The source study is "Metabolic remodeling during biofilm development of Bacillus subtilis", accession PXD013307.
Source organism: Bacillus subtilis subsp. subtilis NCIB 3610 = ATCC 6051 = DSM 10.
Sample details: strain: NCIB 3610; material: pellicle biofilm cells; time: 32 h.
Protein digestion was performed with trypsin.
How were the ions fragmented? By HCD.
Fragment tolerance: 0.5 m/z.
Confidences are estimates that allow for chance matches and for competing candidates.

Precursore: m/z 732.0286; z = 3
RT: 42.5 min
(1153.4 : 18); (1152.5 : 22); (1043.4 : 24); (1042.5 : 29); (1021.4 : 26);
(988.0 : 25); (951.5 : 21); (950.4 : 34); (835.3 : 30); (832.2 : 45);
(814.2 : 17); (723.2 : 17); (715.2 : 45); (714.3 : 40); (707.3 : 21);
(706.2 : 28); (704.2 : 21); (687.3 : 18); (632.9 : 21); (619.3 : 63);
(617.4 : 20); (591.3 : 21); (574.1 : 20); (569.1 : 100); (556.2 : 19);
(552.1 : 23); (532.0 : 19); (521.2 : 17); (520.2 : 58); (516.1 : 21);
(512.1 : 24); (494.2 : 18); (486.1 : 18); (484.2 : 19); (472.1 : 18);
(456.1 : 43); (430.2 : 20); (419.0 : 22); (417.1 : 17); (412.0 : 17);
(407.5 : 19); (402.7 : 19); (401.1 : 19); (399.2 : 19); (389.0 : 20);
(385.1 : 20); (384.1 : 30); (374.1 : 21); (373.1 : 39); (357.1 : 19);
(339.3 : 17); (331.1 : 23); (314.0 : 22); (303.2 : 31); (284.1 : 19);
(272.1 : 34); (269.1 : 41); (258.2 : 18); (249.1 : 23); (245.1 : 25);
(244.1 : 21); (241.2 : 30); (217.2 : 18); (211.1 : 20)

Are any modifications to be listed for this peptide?
No modification to report.

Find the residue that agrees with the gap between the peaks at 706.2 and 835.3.
A residue mass of 129.0, that of glutamate (E), matches the observed gap of 129.1.

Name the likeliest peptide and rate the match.
1) KVTDATDTPIMADESVFTPR [confident, 99%]

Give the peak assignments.
b2-NH3 211.1 | b5(2+) 258.2 | y2 272.1 | y3 373.1 | y4 520.2 | y4 isotope 521.2 | y5 619.3 | y6 706.2 | b8 832.2 | y7 835.3 | y8 950.4 | y8 isotope 951.5 | y9 1021.4 | b10 1042.5 | b10 isotope 1043.4 | y10 1152.5 | y10 isotope 1153.4

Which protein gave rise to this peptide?
L-Ala-D/L-Glu epimerase (ykfB, O34508), residues 232 to 251.

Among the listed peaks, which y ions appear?
y2, y3, y4, y5, y6, y7, y8, y9 and y10.

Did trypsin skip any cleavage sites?
1 skipped, after K1.

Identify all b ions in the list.
b5, b8 and b10.